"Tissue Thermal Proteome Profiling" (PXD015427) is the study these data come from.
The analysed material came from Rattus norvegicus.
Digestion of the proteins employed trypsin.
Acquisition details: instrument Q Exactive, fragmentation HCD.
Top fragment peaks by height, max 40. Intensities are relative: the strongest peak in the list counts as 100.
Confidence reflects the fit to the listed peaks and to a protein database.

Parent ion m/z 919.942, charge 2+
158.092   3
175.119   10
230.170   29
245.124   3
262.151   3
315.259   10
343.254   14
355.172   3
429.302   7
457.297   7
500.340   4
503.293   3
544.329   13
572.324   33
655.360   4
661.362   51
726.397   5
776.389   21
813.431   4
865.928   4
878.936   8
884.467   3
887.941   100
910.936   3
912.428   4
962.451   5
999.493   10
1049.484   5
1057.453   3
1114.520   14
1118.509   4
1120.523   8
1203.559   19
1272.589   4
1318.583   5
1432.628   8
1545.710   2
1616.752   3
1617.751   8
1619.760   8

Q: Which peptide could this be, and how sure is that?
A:
  (tmt)-LNDM(ox)ASADDGTLQSR (99%)

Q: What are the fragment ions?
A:
precursor-CH4SO++	887.941
y6	661.362
b3	572.324
intact tag	230.170
y7	776.389
y12-CH4SO	1203.559
b9-CH4SO	1114.520
b1	343.254
a3	544.329
b8-CH4SO	999.493
y1	175.119
a1	315.259
y14-CH4SO	1432.628
y11	1120.523
b2	457.297
a2	429.302
b5-CH4SO	726.397
y9	962.451
y10	1049.484
b11-H2O	1318.583
b4-CH4SO	655.360
b11-CH4SO	1272.589
b6-CH4SO	813.431
y2-NH3	245.124
y2	262.151
y1-NH3	158.092
y4	503.293
b7-CH4SO	884.467
precursor-H2O++	910.936

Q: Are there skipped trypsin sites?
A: Count: 0.

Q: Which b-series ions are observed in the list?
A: b1, b2 and b3.